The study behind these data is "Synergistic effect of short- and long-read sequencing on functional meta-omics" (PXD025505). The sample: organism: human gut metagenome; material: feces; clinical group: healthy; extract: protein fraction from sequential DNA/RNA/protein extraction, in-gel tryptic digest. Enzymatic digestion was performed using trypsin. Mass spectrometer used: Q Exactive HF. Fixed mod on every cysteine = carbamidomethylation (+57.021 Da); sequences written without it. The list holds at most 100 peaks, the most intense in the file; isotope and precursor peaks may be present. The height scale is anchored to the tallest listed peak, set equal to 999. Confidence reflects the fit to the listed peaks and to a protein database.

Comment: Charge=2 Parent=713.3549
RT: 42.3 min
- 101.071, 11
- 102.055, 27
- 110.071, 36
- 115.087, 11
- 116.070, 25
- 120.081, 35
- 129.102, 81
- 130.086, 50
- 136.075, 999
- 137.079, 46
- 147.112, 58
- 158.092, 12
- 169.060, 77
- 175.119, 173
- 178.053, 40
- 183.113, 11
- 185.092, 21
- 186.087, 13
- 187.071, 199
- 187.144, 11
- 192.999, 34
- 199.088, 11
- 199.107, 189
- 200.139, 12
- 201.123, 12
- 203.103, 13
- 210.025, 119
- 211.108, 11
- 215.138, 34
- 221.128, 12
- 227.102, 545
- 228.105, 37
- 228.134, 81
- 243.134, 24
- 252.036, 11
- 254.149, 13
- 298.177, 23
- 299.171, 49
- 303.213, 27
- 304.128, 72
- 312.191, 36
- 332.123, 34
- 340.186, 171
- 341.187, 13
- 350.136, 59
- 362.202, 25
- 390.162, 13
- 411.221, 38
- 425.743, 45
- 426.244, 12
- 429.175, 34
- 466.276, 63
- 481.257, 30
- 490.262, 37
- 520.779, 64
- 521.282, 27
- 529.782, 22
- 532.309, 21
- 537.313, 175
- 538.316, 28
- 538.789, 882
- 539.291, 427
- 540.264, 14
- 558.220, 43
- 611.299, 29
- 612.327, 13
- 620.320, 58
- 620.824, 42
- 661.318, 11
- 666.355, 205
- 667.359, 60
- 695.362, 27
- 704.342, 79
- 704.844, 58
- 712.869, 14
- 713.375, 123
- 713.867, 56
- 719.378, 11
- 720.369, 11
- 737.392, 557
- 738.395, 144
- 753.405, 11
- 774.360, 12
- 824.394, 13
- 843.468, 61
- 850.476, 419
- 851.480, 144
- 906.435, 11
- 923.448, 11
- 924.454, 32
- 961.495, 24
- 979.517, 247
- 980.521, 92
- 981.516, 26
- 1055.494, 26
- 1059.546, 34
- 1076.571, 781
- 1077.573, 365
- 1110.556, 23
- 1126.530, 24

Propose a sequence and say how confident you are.
* EGYPEIAEAYKR - 0.99

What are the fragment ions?
102.055 = a1 | 136.075 = imm(Y) | 137.079 = imm(Y) 13C | 158.092 = y1-17 | 169.060 = b2-18 | 175.119 = y1 | 187.071 = b2 | 199.107 = int PE-28 | 215.138 = int EI-28 | 227.102 = int PE | 228.105 = int PE 13C | 243.134 = int EI | 303.213 = y2 | 332.123 = b3-18 | 340.186 = int PEI | 341.187 = int PEI 13C | 350.136 = b3 | 390.162 = int YPE | 411.221 = int PEIA | 425.743 = y7^2 | 426.244 = y7^2 13C | 429.175 = b4-18 | 466.276 = y3 | 481.257 = y8-18^2 | 490.262 = y8^2 | 529.782 = y9-18^2 | 537.313 = y4 | 538.316 = y4 13C | 538.789 = y9^2 | 539.291 = y9^2 13C | 540.264 = int PEIAE | 558.220 = b5-18 | 611.299 = int PEIAEA | 620.320 = y10^2 | 620.824 = y10^2 13C | 666.355 = y5 | 667.359 = y5 13C | 704.342 = parent-18^2 | 704.844 = parent-18^2 13C | 719.378 = y6-18 | 720.369 = y6-17 | 737.392 = y6 | 738.395 = y6 13C | 850.476 = y7 | 851.480 = y7 13C | 979.517 = y8 | 980.521 = y8 13C | 981.516 = y8 13C2 | 1059.546 = y9-17 | 1076.571 = y9 | 1077.573 = y9 13C